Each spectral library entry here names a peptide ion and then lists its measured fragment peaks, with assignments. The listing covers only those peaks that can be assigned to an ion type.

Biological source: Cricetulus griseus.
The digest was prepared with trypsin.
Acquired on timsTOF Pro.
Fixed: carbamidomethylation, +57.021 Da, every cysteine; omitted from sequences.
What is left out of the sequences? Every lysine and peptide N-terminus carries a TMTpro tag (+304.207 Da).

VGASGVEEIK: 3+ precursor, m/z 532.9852
305.212 12 cleaved tag
376.288 8 a1
404.281 23 b1
451.319 65 y1
461.305 28 b2
504.349 6 a3
564.401 22 y2
591.379 7 a4
601.364 5 b4-H2O
619.372 22 b4
648.402 11 a5
658.381 9 b5-H2O
676.393 100 b5
747.471 15 a6
775.465 13 b6
904.503 10 b7
Assignment confidence: confident, 99%